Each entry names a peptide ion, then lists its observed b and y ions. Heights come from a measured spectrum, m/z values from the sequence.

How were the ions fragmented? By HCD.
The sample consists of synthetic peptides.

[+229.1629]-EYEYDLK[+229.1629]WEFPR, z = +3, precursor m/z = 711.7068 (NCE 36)
602.856	100 = y7++
929.409	70 = b5
857.940	58 = b9++
700.379	44 = b7++
419.240	40 = y3
359.213	28 = b1
651.319	26 = b3
887.954	23 = y11++
175.119	21 = y1
793.419	21 = b8++
272.172	19 = y2
931.474	19 = b10++
980.001	19 = b11++
734.362	14 = y5
741.901	14 = y9++
522.276	12 = b2
1042.493	9 = b6
548.283	7 = y4
814.382	7 = b4
546.314	5 = y6++
660.369	5 = y8++
806.422	5 = y10++
1091.620	5 = y6
1204.704	2 = y7
1319.731	2 = y8
1482.794	2 = y9

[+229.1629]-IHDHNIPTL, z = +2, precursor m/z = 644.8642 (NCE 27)
330.202	100 = y3
480.267	74 = b6++
959.526	64 = b6
423.725	59 = b5++
846.442	17 = b5
579.317	9 = b8++
595.340	8 = b3
233.150	7 = y2
528.793	7 = b7++
443.286	6 = y4
732.399	6 = b4
366.703	4 = b4++
343.254	2 = b1
694.388	2 = y6

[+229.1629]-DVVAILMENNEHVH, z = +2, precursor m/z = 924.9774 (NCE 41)
614.371	100 = b4
727.455	92 = b5
840.539	58 = b6
156.077	54 = y1
543.334	47 = b3
345.197	46 = b1
444.266	37 = b2
971.580	16 = b7
255.145	14 = y2
392.204	7 = y3
1100.622	6 = b8
1328.708	3 = b10
635.290	2 = y5
1214.665	2 = b9

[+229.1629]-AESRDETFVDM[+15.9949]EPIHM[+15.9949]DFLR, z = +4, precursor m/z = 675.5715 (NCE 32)
690.336	100 = b10++
828.375	50 = b12++
417.700	35 = y6++
522.768	35 = y8++
660.807	30 = y10++
583.288	25 = b8++
632.822	25 = b9++
175.119	20 = y1
430.250	20 = b2
435.271	20 = y3
697.334	20 = y5
834.393	20 = y6
459.230	15 = b6++
550.298	15 = y4
668.317	15 = b15+++
763.853	15 = b11++
394.709	10 = b5++
933.443	10 = b14++
755.672	5 = b17+++
757.345	5 = y18+++
1044.530	5 = y8

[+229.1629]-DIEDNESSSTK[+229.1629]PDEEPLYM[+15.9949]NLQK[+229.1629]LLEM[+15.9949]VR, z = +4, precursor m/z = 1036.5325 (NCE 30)
832.923	100 = b11++
938.962	62 = b13++
1240.142	50 = y18++
702.351	38 = b4
1068.005	38 = b15++
1134.103	25 = y16++
1147.926	25 = y25+++
1241.636	25 = b26+++
175.119	12 = y1
345.197	12 = b1
945.436	12 = b6
1323.670	12 = b28+++

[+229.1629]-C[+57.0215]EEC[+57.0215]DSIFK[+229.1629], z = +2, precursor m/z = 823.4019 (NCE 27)
923.344	100 = b5
723.460	90 = y4
376.276	59 = y1
523.344	43 = y2
648.286	32 = b3
519.243	25 = b2
1270.528	25 = b8
390.201	24 = b1
998.518	21 = y6
1123.460	19 = b7
1010.376	15 = b6
1127.560	15 = y7

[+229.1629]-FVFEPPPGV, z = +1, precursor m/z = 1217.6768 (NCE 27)
752.418	100 = b4
466.266	69 = y5
849.471	21 = b5
369.213	14 = y4
476.307	12 = b2
623.375	12 = b3
377.239	5 = b1
272.160	4 = y3
946.524	2 = b6
1100.598	1 = b8

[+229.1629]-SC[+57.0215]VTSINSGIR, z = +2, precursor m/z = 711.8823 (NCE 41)
175.119	100 = y1
764.381	39 = b5
477.233	30 = b2
317.202	27 = b1
677.349	24 = b4
847.463	16 = y8
576.301	15 = b3
877.465	14 = b6
288.203	13 = y2
1248.646	12 = b10
432.257	11 = y4
546.299	10 = y5
991.508	10 = b7
1106.562	9 = y10
1135.562	6 = b9
946.532	5 = y9
1078.540	5 = b8

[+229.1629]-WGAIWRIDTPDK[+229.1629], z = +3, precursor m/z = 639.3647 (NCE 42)
376.276	100 = y1
614.345	68 = b8++
544.308	55 = b3
657.392	53 = b4
588.355	52 = y3
689.403	39 = y4
843.471	26 = b5
500.290	22 = b6++
770.909	17 = b11++
416.250	14 = b1
473.271	14 = b2
491.303	14 = y2
804.430	14 = y5
294.681	10 = y3++
917.514	9 = y6
750.922	8 = y11++
664.869	5 = b9++
1227.684	5 = b8
556.832	3 = b7++
722.411	2 = y10++

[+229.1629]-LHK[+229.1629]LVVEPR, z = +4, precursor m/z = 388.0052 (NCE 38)
419.289	100 = b3++
272.172	91 = y2
240.660	61 = b2++
343.254	50 = b1
500.283	26 = y4
175.119	24 = y1
475.831	18 = b4++
279.862	17 = b3+++
599.351	13 = y5
480.313	9 = b2
401.214	6 = y3
317.557	4 = b4+++
525.365	4 = b5++
712.435	4 = y6
535.350	3 = y7++

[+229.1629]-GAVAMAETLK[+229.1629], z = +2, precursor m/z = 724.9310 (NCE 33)
376.276	100 = y1
528.334	100 = b4
457.297	92 = b3
992.565	91 = y7
358.229	81 = b2
790.487	74 = y5
659.375	72 = b5
859.455	70 = b7
590.407	64 = y3
921.528	60 = y6
730.412	58 = b6
1091.633	47 = y8
960.502	45 = b8
489.360	40 = y2
719.450	36 = y4
1073.586	32 = b9
287.192	25 = b1
1162.670	15 = y9

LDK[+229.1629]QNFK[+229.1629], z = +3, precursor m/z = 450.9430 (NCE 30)
376.276	100 = y1
523.344	61 = y2
637.387	32 = y3
586.376	22 = b3
561.855	19 = y5++
619.369	16 = y6++
229.118	14 = b2
293.692	5 = b3++
383.226	5 = y4++
714.435	5 = b4
357.721	4 = b4++
262.176	3 = y2++
414.742	3 = b5++

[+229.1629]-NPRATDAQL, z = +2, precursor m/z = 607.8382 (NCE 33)
442.743	100 = b6++
542.291	41 = b8++
344.213	15 = b1
871.463	10 = y8
478.262	9 = b7++
884.479	4 = b6
132.102	3 = y1
260.160	3 = y2
385.230	3 = b5++
955.516	3 = b7
597.367	2 = b3
1083.574	2 = b8
331.198	1 = y3
334.706	1 = b4++

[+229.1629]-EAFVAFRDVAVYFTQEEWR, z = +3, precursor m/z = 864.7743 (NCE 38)
361.198	100 = y2
175.119	93 = y1
676.387	75 = b4
747.424	75 = b5
577.318	70 = b3
799.432	55 = b12++
717.901	53 = b11++
668.367	46 = b10++
359.213	44 = b1
583.314	43 = b8++
995.458	37 = y7
1328.627	34 = y10
490.241	30 = y3
1257.590	29 = y9
848.390	25 = y6
1427.695	24 = y11
430.250	21 = b2
894.492	21 = b6
1117.555	20 = y18++
872.967	18 = b13++
1542.722	17 = y12
525.800	13 = b7++
923.490	13 = b14++
987.520	10 = b15++
632.848	9 = b9++
1008.502	8 = y16++
1116.562	8 = b17++
1434.794	8 = b11
1052.041	7 = b16++
1209.602	7 = b18++
1335.726	7 = b10
619.283	5 = y4